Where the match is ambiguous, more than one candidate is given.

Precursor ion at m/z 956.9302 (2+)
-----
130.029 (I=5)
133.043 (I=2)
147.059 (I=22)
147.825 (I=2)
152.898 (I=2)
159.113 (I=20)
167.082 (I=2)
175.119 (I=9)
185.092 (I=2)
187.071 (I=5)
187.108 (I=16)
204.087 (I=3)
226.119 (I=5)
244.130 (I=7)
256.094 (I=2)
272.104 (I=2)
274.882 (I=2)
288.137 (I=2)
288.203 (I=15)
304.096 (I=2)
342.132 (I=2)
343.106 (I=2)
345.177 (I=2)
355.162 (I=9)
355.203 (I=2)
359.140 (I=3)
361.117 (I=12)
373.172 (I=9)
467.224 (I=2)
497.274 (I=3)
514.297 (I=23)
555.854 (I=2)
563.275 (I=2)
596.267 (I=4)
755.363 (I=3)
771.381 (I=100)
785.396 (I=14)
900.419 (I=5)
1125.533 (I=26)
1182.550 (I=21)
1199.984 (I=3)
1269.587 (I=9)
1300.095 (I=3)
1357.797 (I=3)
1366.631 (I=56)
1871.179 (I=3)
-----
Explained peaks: {"C(cam) immonium": 133.04, "internal-PS-H2O": 167.08, "y1": 175.12, "internal-PS": 185.09, "internal-GE": 187.07, "internal-PQ": 226.12, "y2": 288.20, "internal-PQE": 355.16, "internal-PSGPQ": 467.22, "y4-NH3": 497.27, "y4": 514.30, "y9 2+": 563.28, "internal-PSGPQE": 596.27, "y6": 771.38, "y7": 900.42, "y9": 1125.53, "y10": 1182.55, "y11": 1269.59, "y12": 1366.63}
Interpretation: SLGEC[Carbamidomethyl]PSGPQEPC[Carbamidomethyl]PELR, probability 0.99
Elemental formula: C78H125N23O29S2
Theoretical neutral mass: 1911.8455 Da
Precursor mass error: +0.2 ppm
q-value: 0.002
Taxon: Acanthamoeba castellanii
Precursor neutral mass: 1911.846 Da
Order not shown by the fragments: S1-C5, P9-Q10, P12-C13, P14-E15

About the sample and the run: This sample is of Acanthamoeba castellanii str. Neff origin. Cysts bead-beaten, cyst walls purified on Percoll gradient and membrane filtration, reduced, alkylated, trypsin or chymotrypsin digestion; C18 nanoUPLC, 2-40% ACN gradient 40 or 90 min, Q Exactive or Q Exactive HF, data-dependent. Recorded for this sample: strain: Neff; material: purified mature cyst walls. The proteins were cleaved with trypsin.